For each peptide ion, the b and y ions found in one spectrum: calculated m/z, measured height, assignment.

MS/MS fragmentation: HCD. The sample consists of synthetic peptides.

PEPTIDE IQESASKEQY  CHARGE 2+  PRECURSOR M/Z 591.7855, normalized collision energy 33
182.081 21 y1
242.150 100 b2
310.140 7 y2
371.193 18 b3
406.693 1 y7++
437.219 2 b8++
439.182 4 y3
458.225 2 b4
501.249 2 b9++
529.262 2 b5
535.243 4 y9++
567.277 22 y4
616.294 1 b6
654.309 33 y5
725.346 21 y6
812.378 38 y7
873.431 5 b8
941.421 59 y8
1001.490 3 b9
1069.480 4 y9

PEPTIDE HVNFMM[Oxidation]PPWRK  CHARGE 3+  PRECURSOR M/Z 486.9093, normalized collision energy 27
147.113 8 y1
237.135 15 b2
293.677 2 y4++
315.147 15 b5++
342.203 37 y5++
351.178 5 b3
388.665 10 b6++
415.721 6 y6++
481.241 6 y7++
489.293 3 y3
498.246 60 b4
554.775 2 y8++
586.346 26 y4
611.797 13 y9++
629.286 49 b5
656.808 1 b10++
661.331 7 y10++
683.399 100 y5
776.322 10 b6
830.434 8 y6
961.475 2 y7

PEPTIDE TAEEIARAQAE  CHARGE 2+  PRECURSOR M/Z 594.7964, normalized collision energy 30
148.060 33 y1
173.092 100 b2
219.098 42 y2
302.135 38 b3
431.177 37 b4
485.751 9 b9++
544.261 8 b5
574.294 25 y5
645.331 99 y6
758.416 71 y7
771.400 12 b7
842.437 12 b8
887.458 66 y8
970.495 37 b9
1016.501 76 y9
1041.532 11 b10

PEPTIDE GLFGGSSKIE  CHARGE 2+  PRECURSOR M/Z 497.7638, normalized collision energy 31
148.060 13 y1
171.113 17 b2
261.145 6 y2
318.181 6 b3
375.203 3 b4
389.239 11 y3
412.711 13 y8++
476.271 10 y4
563.304 8 y5
620.325 30 y6
677.346 100 y7
734.383 3 b8
824.415 29 y8
847.467 4 b9

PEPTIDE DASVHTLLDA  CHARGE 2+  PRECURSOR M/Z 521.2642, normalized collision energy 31
187.071 52 b2
205.082 100 y2
274.103 5 b3
318.166 8 y3
362.685 3 b7++
419.227 4 b8++
510.231 12 b5
611.278 25 b6
669.357 5 y6
724.362 50 b7
837.446 43 b8
855.457 11 y8
952.473 25 b9